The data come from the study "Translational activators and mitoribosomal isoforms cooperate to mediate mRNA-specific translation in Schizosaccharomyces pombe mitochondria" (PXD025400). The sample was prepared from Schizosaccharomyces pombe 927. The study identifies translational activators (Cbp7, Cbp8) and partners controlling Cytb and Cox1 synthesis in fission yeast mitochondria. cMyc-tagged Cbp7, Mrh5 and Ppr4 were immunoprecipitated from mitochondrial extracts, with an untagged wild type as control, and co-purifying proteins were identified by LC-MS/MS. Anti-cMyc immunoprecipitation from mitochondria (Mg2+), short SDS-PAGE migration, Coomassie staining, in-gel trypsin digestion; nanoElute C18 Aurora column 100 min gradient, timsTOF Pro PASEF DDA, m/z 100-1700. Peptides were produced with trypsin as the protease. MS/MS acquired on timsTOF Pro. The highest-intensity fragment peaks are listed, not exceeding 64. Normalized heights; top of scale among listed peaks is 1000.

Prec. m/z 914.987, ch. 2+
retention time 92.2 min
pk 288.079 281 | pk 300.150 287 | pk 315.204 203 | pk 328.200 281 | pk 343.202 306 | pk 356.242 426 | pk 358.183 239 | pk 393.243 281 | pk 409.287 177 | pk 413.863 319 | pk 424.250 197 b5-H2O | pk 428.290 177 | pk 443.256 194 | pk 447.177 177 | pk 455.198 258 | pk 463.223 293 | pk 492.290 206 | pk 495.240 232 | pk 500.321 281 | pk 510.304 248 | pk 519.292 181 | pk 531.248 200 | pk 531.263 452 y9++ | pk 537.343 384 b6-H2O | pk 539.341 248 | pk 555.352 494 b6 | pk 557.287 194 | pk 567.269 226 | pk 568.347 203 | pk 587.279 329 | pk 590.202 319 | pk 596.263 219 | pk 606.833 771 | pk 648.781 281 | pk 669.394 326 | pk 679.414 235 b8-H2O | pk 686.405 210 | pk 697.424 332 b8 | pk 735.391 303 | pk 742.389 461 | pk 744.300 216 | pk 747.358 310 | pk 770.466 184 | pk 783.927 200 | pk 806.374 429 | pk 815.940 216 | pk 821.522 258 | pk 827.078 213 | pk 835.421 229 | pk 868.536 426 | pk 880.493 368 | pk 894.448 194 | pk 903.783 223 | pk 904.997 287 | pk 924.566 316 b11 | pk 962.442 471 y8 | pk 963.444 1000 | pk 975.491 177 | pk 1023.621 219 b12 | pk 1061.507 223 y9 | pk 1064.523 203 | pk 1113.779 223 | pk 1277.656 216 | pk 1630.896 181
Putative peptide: VTLGALAAAVGVGYYM[Oxidation]TR
Confidence in the match: 90%
Theoretical neutral mass: 1827.9553 Da
Matched intensity: 18%
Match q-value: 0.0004
Source protein: Uncharacterized protein C1393.12 (SPCC1393.12, O94724)
Residues: 5-22
Species: Schizosaccharomyces pombe
Residues the ladder does not order: V1-L6, G13-R18